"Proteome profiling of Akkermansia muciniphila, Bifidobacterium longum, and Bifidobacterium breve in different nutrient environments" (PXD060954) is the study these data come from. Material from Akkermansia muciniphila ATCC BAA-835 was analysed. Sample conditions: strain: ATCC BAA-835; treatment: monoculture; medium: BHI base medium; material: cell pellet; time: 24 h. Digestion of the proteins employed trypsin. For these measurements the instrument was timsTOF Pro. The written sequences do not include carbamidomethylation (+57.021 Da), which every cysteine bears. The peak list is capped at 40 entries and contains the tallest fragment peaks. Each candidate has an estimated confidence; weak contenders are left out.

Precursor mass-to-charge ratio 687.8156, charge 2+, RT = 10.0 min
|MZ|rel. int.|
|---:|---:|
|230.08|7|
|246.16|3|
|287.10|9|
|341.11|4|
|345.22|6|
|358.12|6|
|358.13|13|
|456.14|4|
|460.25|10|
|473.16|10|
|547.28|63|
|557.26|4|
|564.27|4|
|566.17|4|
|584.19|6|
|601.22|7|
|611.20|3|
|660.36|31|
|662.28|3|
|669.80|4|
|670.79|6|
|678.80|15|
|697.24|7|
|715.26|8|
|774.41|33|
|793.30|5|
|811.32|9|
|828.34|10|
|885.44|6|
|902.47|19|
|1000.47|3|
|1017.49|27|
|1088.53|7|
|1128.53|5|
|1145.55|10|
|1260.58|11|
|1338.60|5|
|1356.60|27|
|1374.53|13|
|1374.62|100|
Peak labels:
230.08,b2
246.16,y2
287.10,b3
341.11,b4-NH3
345.22,y3
358.13,b4
456.14,b5-NH3
460.25,y4
473.16,b5
547.28,y5
564.27,y11-H2O++
584.19,b6-NH3
601.22,b6
660.36,y6
678.80,parent-H2O++
715.26,b7
774.41,y7
811.32,b8-NH3
828.34,b8
885.44,y8-NH3
902.47,y8
1000.47,y9-NH3
1017.49,y9
1088.53,y10
1128.53,y11-NH3
1145.55,y11
1260.58,y12
1374.62,parent
Best candidate: NDGADQNISDVAR
Certainty: 0.99
PTMs: none; Molecular formula: C53H87N19O24; Share of listed intensity explained: 84%; Cleavages seen: 11 of 12; Protein's organism: Akkermansia muciniphila; Neutral mass: 1373.617 Da; Order taken from the database: A12-R13